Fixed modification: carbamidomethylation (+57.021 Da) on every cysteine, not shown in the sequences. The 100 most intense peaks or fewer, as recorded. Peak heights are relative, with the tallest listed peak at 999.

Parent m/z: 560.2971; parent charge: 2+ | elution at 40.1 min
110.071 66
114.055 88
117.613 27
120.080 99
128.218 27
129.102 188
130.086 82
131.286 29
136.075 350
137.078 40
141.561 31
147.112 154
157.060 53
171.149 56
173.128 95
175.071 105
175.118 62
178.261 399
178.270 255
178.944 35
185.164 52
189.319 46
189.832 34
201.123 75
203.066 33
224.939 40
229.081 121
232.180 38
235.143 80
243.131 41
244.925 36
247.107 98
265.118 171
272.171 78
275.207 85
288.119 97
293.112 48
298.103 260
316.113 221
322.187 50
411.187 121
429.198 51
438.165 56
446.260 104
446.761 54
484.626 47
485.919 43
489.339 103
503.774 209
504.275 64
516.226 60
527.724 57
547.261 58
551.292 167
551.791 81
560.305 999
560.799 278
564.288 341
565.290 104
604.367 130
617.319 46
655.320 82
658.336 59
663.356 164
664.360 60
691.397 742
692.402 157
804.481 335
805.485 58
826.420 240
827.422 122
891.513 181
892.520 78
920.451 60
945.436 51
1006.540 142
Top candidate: [Acetyl]-ADSLSDTLKK
Confidence: 99%
Mods: acetylation on the N-terminus
Formula: C47H82N12O19
Mass error: -2.0 ppm
Bonds covered: 8 of 9
Protein: Rap1 GTPase-GDP dissociation stimulator 1 (RAP1GDS1, A0A2I3NCI2)
Location: 2-11
Assigned peaks:
ion	m/z
b1	114.06
y1-H2O	129.10
y1-NH3	130.09
y1	147.11
internal-SL-CO	173.13
internal-DS-CO	175.07
internal-SL	201.12
internal-DS	203.07
b2	229.08
y2	275.21
a3	288.12
b3-H2O	298.10
b3	316.11
b4-H2O	411.19
b4	429.20
y8²⁺	446.26
y8²⁺ 13C	446.76
y4	489.34
y9²⁺	503.77
y9²⁺ 13C	504.28
b5	516.23
parent-H2O²⁺	551.29
parent-H2O²⁺ 13C	551.79
y5	604.37
y6	691.40
y6 13C	692.40
y7	804.48
y7 13C	805.49
y8	891.51
y8 13C	892.52
y9	1006.54

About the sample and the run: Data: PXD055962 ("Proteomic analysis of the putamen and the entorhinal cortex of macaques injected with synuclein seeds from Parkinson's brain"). Sample conditions: organism: Papio (baboon). The proteins underwent trypsin digestion. The spectra come from Orbitrap Fusion Lumos, and fragmentation was by HCD.